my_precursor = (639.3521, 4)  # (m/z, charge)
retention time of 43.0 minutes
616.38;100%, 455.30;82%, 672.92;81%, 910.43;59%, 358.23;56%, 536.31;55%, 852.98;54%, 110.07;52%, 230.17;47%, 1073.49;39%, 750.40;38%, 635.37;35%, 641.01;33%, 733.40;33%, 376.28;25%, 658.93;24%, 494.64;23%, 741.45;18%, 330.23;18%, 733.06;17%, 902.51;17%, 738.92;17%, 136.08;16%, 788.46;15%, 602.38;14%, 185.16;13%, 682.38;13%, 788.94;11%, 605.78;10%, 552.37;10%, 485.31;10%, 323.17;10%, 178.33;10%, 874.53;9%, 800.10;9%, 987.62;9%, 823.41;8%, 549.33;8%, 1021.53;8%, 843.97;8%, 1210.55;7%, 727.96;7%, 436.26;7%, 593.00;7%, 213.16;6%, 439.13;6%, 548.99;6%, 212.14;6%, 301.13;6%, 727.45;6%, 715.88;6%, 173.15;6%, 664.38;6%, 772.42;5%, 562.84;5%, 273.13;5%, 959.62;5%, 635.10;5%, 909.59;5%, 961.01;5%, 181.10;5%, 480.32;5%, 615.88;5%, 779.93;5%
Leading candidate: [TMT6plex]-QPPK[TMT6plex]PPQIHYC[Carbamidomethyl]DVC[Carbamidomethyl]K[TMT6plex]
Match confidence: 99%
Modified residues: a TMT 6/10/11-plex tag on the N-terminus, a TMT 6/10/11-plex tag on K4, carbamidomethylation on C11, carbamidomethylation on C14 and a TMT 6/10/11-plex tag on K15 | Theoretical neutral mass: 2553.3805 Da | Matched intensity: 71% | Bond coverage: 10 of 14 | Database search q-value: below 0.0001 | Protein's organism: Homo sapiens | Residues the ladder does not order: P2-K4, P5-Q7
Peak labels: b7^2 616.38, b4^2 455.30, b8^2 672.92, y5 910.43, b1 358.23, y2 536.31, immonium H 110.07, intact tag 230.17, y6 1073.49, y4 750.40, y3 635.37, y14^3 M+1 733.40, y1 376.28, b9^3 494.64, b9^2 741.45, a1 330.23, y14^3 733.06, immonium Y 136.08, y7^2 605.78, internal PPK[TMT6plex] 552.37, internal PPQ 323.17, internal PPK[TMT6plex]PPQ 874.53, y11^2 823.41, y7 1210.55, internal PPQI 436.26, internal YC[Carbamidomethyl]D 439.13, b10^3 548.99, internal HY 301.13, internal HY-CO 273.13, precursor-NH3^4 635.10, b4 909.59

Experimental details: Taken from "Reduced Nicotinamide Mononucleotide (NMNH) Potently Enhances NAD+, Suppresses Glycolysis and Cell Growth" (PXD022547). The specimen is from Homo sapiens. Sample details: material: cultured cells. Proteins were proteolysed with trypsin. Fragmentation was carried out by HCD, with Orbitrap Fusion Lumos as the instrument.